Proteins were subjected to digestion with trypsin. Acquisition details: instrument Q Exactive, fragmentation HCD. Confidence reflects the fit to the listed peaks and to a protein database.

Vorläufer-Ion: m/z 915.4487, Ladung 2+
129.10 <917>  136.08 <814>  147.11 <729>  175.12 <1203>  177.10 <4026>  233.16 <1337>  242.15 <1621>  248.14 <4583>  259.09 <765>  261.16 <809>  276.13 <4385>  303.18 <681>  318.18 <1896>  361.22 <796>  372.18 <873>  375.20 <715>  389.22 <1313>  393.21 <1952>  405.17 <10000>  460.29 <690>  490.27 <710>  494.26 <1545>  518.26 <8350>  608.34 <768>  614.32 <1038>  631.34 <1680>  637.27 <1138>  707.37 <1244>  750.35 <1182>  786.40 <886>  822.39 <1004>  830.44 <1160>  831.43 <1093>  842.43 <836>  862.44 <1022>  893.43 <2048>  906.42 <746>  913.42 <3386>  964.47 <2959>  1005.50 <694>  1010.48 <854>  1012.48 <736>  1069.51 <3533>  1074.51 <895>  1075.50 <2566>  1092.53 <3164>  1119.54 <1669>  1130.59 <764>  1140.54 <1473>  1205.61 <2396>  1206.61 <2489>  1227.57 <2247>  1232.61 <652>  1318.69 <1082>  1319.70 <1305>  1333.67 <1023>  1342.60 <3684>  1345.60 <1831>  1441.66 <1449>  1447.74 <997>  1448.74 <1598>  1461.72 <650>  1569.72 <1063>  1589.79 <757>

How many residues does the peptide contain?
Number of residues: 17.

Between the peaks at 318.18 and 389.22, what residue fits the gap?
Gap 71.04: alanine (A), residue mass 71.04.

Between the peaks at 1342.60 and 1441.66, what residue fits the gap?
The distance between the peaks is 99.06, which fits the residue mass of valine (V), 99.07.

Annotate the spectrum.
136.08 [Imm-Y], 175.12 [y1+], 233.16 [a2+], 242.15 [internal LGA], 261.16 [b2+], 318.18 [b3+], 361.22 [a4+], 389.22 [b4+], 637.27 [y5+], 750.35 [y6+], 913.42 [y7+], 1012.48 [y8+], 1069.51 [y9+], 1140.54 [y10+], 1227.57 [y11+], 1342.60 [y12+], 1441.66 [y13+], 1569.72 [y15+]

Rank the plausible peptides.
FLGAVDSAGVYLNC(+57.02)STR, probability 99%